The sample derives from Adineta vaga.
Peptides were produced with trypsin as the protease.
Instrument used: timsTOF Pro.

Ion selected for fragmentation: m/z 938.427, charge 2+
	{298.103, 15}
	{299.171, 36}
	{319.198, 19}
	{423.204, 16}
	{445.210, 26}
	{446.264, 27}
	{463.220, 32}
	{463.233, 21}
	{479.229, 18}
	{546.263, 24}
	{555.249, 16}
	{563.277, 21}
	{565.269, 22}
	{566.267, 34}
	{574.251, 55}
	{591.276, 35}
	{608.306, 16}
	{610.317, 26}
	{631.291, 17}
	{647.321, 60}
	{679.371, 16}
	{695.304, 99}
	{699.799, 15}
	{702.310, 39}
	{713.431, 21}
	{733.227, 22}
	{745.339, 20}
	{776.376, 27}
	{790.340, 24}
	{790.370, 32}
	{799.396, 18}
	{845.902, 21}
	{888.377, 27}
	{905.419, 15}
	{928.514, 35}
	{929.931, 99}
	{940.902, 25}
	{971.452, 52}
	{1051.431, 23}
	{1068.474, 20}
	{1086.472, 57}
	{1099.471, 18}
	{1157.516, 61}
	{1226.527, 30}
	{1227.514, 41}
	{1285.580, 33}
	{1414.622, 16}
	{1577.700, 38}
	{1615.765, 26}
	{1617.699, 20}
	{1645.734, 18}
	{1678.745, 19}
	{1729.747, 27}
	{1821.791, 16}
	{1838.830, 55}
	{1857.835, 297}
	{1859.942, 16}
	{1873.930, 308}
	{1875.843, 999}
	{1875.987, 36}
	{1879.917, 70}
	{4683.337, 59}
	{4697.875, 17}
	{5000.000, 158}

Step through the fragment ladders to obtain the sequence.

The precursor at m/z 938.427 with charge 2+ has a neutral mass of 1874.839 Da.

y series, reading in from the C-terminus, initial value water plus a proton (19.018):
y ion 319.198: +300.180 = a stretch of undetermined residues
y ion 479.229: +160.031 = C(+57.02)
y ion 566.267: +87.038 = S
y ion 695.304: +129.037 = E
y ion 971.452: +276.148 = possibly L/I + Y (order not shown)
y ion 1086.472: +115.020 = D
y ion 1157.516: +71.044 = A
y ion 1285.580: +128.064 = Q
y ion 1414.622: +129.042 = E
y ion 1577.700: +163.078 = Y
How far from the last y ion to MH+? 298.15 = a stretch of undetermined residues

Here is the b series, read from the N-terminus and starting from a proton (1.007):
b ion 299.171: +298.164 = a stretch of undetermined residues
b ion 591.276: +292.105 = possibly E + Y (order not shown)
b ion 790.370: +199.094 = possibly A + Q (order not shown)
b ion 1068.474: +278.104 = possibly D + Y, or F + M (order not shown)
b ion 1729.747: +661.273 = a stretch of undetermined residues
Between the last b ion and the whole peptide (MH+ - H2O): 128.09 = K

The complement of y 971.452 lies 163.07 from b 1068.474: Y
The complement of y 695.304 lies 113.08 from b 1068.474: L/I
The complement of y 319.198 lies 172.09 from b 1729.747: possibly A + T (order not shown)

These singly charged ions give only part of the sequence: <298.164>YEQADYLESC(cam)<172.09>K. Leu and Ile weigh the same, so both are written L.

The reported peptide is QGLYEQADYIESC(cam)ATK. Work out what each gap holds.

QGL accounts for the 298.164 gap (calc. 298.164).
AT accounts for the 172.09 gap (calc. 172.085).
The whole peptide comes to 1874.836 Da, against 1874.839 measured.

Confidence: 0.99
Explained peaks: y(3) (319.198); y(4) (479.229); y(5) (566.267); y(6) (695.304); y(8) (971.452); y(9) (1086.472); y(10) (1157.516); y(11) (1285.580); y(12) (1414.622); y(13) (1577.700); y(14)++ (845.902); b(3) (299.171); b(5) (591.276); b(7) (790.370); b(9) (1068.474); b(15) (1729.747); b(4)-NH3 (445.210); b(5)-NH3 (574.251); b(6)-NH3 (702.310); b(8)-NH3 (888.377); b(9)-NH3 (1051.431); p (1875.843); int. GLYE (463.220)